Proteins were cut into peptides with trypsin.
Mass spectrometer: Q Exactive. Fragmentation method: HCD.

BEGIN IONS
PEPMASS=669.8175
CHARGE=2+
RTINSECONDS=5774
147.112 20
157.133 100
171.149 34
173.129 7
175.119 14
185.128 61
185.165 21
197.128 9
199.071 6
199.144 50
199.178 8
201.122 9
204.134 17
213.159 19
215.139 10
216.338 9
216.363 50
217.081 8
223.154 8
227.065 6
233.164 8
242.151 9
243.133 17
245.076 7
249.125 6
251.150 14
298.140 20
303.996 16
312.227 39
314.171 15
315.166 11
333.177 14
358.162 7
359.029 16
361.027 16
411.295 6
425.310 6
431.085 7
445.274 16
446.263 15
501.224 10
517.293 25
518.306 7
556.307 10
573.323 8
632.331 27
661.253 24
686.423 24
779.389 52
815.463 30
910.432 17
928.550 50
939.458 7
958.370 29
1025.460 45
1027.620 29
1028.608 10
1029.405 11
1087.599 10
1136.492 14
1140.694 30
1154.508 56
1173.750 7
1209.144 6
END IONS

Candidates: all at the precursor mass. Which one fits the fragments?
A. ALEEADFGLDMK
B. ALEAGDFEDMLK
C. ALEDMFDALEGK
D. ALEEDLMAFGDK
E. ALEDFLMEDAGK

Candidate C: ALEDMFDALEGK. Matched ions (b and y): 5 for A, 5 for B, 12 for C, 5 for D and 7 for E.

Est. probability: 0.99
Annotated peaks:
  147.112 y1
  204.134 y2
  333.177 y3
  446.263 y4
  517.293 y5
  632.331 y6
  779.389 y7
  910.432 y8
  1025.460 y9
  1154.508 y10
  185.128 b2
  314.171 b3
  315.166 y3-H2O
  1136.492 y10-H2O
  157.133 a2
  358.162 LED internal
Further peaks fit a co-eluting peptide: VVLVLELQGLQK, charge 2, m/z 669.92; its peaks: b2 199.144, b3 312.227, b4 411.295, y4 445.274, y6 686.423, y7 815.463, y8 928.550, y9 1027.620, y10 1140.694